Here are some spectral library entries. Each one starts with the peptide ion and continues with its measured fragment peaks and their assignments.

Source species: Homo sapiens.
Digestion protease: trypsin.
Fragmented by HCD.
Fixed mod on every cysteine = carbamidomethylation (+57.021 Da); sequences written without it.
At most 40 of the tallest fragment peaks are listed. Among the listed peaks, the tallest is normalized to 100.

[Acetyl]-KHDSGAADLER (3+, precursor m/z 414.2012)
110.071: 3% = immonium H; 115.086: 3%;
126.091: 4%; 141.066: 7%;
158.092: 3% = y(1)-NH3; 159.077: 5% = int. AD-CO;
175.119: 29% = y(1); 187.071: 15% = int. AD;
201.123: 12% = int. DL-CO; 229.118: 4% = int. DL;
253.093: 3% = int. HD; 269.124: 3%;
286.151: 4% = y(2)-H2O; 287.135: 3% = y(2)-NH3;
299.171: 2%; 304.162: 44% = y(2);
308.171: 12% = b(2); 382.208: 2%;
405.187: 2% = b(3)-H2O; 417.246: 80% = y(3);
423.198: 4% = b(3); 425.141: 3%;
485.211: 2%; 510.232: 3% = b(4);
514.263: 7% = y(4)-H2O; 515.255: 3%;
532.273: 100% = y(4); 536.249: 3%;
549.241: 9% = b(5)-H2O; 567.252: 35% = b(5);
585.302: 5% = y(5)-H2O; 586.298: 2%;
593.269: 4%; 603.310: 43% = y(5);
610.293: 8% = a(6); 620.278: 9% = b(6)-H2O;
638.289: 78% = b(6); 674.345: 2% = y(6);
709.327: 10% = b(7); 824.356: 7% = b(8)
Chance of being right: 0.98

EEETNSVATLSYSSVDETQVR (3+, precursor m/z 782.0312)
136.076: 51% = immonium Y; 175.119: 18% = y(1);
213.087: 11%; 223.108: 16% = int. SY-CO;
231.098: 13% = a(2); 241.081: 22% = b(2)-H2O;
251.103: 10% = int. SY; 259.092: 13% = b(2);
274.187: 14% = y(2); 284.160: 11%;
320.124: 4%; 370.124: 12% = b(3)-H2O;
402.244: 15% = y(3); 453.164: 7%;
463.199: 4%; 503.293: 23% = y(4);
572.266: 8%; 585.215: 4% = b(5)-H2O;
632.336: 46% = y(5); 654.233: 9%;
672.245: 17% = b(6)-H2O; 690.266: 8%;
691.257: 4%; 747.362: 100% = y(6);
753.309: 9%; 771.315: 8% = b(7)-H2O;
789.332: 9% = b(7); 843.344: 4% = b(8)-NH3;
846.431: 39% = y(7); 860.369: 7% = b(8);
933.463: 53% = y(8); 943.398: 10% = b(9)-H2O;
961.409: 7% = b(9); 984.476: 4%;
1020.492: 73% = y(9); 1183.555: 27% = y(10);
1252.581: 4% = y(11)-H2O; 1253.602: 7%;
1270.592: 39% = y(11); 1272.608: 11%
Chance of being right: 0.99

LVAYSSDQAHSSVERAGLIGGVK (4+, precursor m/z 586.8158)
110.072: 8% = immonium H; 120.081: 12%;
129.103: 11% = y(1)-H2O; 130.087: 10% = y(1)-NH3;
136.076: 49% = immonium Y; 143.118: 9% = int. VA-CO;
147.113: 16% = y(1); 171.113: 8% = int. VA;
185.165: 100% = a(2); 207.113: 48% = int. AY-CO;
213.160: 41% = b(2); 223.108: 5% = int. YS-CO;
233.166: 6%; 235.108: 17% = int. AY;
251.103: 4% = int. YS; 284.198: 7% = b(3);
318.148: 6%; 322.141: 4% = int. AYS;
360.225: 6% = y(4); 531.293: 6%;
593.356: 4% = y(12)++; 604.320: 12% = y(18)+++;
611.321: 8%; 612.324: 10%;
627.329: 6%; 633.331: 36% = y(19)+++;
636.870: 13% = y(13)++; 687.686: 19% = y(20)+++;
705.398: 20% = y(14)++; 705.696: 6%;
711.365: 27% = y(21)+++; 740.921: 13% = y(15)++;
796.435: 6% = y(16)-NH3++; 804.946: 9% = y(16)++;
853.445: 4%; 854.450: 7%;
862.459: 8% = y(17)++; 905.977: 13% = y(18)++;
940.984: 5% = y(19)-NH3++; 949.492: 32% = y(19)++
Chance of being right: 0.99

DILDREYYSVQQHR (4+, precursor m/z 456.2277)
101.071: 6% = immonium Q; 110.072: 14% = immonium H;
120.081: 11%; 129.102: 8%;
136.076: 44% = immonium Y; 141.102: 10%;
147.113: 5%; 156.102: 12%;
159.113: 6%; 167.081: 5%;
175.119: 20% = y(1); 183.113: 5%;
185.165: 6%; 201.123: 100% = a(2);
229.118: 10% = b(2); 276.137: 6% = y(4)-NH3++;
286.101: 5%; 312.178: 11% = y(2);
325.168: 9%; 338.182: 6%;
400.230: 7%; 406.700: 12%;
429.282: 9%; 437.250: 6%;
440.236: 23% = y(3); 508.289: 4%;
510.268: 5%; 514.262: 5% = int. LDRE;
531.930: 5% = y(12)+++; 551.268: 15% = y(4)-NH3;
568.295: 44% = y(4); 638.333: 7%;
649.331: 5%; 667.363: 12% = y(5);
677.325: 15%; 754.395: 16% = y(6);
798.365: 6%; 840.387: 9%;
909.410: 10%; 927.419: 16%
Chance of being right: 0.99